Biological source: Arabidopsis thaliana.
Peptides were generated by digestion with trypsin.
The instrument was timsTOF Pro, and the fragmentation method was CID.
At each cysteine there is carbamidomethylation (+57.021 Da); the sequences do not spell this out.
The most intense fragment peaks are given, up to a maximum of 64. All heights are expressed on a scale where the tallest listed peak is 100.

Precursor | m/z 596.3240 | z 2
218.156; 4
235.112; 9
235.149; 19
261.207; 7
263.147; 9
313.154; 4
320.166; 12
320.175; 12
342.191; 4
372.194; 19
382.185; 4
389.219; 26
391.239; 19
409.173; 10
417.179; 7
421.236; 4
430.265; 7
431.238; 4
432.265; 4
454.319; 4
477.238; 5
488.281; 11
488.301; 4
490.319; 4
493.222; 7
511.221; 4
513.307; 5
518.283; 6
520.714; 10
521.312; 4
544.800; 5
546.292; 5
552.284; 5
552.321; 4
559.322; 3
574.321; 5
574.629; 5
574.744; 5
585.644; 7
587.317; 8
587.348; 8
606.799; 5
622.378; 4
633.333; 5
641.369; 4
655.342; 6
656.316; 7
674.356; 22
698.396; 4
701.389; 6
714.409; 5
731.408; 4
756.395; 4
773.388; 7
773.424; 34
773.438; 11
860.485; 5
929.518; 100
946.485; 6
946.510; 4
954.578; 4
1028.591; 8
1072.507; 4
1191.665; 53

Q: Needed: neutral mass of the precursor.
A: The value is 1190.633 Da, the product of (m/z − 1.00728) and 2.

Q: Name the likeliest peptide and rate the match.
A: YVGVVDAVNQK
Probability correct: 99%
Other candidates: n/a

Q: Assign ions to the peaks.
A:
- a2, 235.15
- b2, 263.15
- b3, 320.17
- y3-NH3, 372.19
- y3, 389.22
- y4, 488.28
- y5, 559.32
- p-H2O^2, 587.32
- b6, 633.33
- y6, 674.36
- y7-NH3, 756.40
- y7, 773.42
- y9, 929.52
- y10, 1028.59

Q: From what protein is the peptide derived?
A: Bifunctional aspartokinase/homoserine dehydrogenase 2, chloroplastic (AKHSDH2, O81852), residues 839 to 849; number of other genes with the same peptide: 3.

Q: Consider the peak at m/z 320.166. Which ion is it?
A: mz=320.166; ion=b3; description=the first 3 residues (YVG), charge 1+

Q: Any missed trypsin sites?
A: Missed cleavages: none.

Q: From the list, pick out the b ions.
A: b2, b3 and b6.